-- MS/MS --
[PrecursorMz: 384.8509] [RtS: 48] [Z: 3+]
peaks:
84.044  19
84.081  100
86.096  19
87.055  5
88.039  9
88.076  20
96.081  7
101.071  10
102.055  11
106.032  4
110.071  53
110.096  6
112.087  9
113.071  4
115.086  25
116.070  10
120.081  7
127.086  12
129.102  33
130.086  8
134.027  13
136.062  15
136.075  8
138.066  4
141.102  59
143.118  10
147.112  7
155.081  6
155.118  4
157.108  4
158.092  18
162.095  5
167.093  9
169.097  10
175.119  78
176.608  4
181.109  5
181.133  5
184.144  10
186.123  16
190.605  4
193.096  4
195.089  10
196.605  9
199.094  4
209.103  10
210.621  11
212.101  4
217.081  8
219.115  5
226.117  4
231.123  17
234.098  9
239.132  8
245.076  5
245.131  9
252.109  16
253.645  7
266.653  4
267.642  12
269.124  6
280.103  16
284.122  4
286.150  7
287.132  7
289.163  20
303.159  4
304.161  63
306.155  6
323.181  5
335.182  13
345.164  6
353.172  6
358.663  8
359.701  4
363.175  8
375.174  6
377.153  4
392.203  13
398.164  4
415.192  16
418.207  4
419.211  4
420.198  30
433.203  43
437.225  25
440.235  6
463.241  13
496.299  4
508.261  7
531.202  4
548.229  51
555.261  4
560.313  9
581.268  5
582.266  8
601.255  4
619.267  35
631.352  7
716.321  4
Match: (+57.02)-KHGGPADEER (90%)
PTMs: carbamidomethylation on the N-terminus; Backbone bonds with an ion: 9 of 9; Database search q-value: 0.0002; Measured neutral mass: 1151.531 Da
Annotated peaks: 84.044: immonium E-H2O, 84.081: immonium K-NH3, 88.039: immonium D, 102.055: immonium E, 110.071: immonium H, 112.087: immonium R-NH3, 157.108: y1-H2O, 158.092: y1-NH3, 162.095: b2++, 175.119: y1, 186.123: b1, 190.605: b3++, 212.101: int(GGP), 219.115: b4++, 226.117: int(GPA), 252.109: int(HGG), 267.642: b5++, 284.122: int(PAD), 286.150: y2-H2O, 287.132: y2-NH3, 303.159: b6++, 304.161: y2, 306.155: b2-NH3, 323.181: b2, 358.663: y6++, 363.175: b3-NH3, 415.192: y3-H2O, 419.211: b4-H2O, 420.198: b4-NH3, 433.203: y3, 437.225: b4, 531.202: y4-NH3, 548.229: y4, 601.255: y5-H2O, 619.267: y5, 716.321: y6

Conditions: The sample: genotype: wild type. Protein cleavage by trypsin. Fragmentation was done with HCD.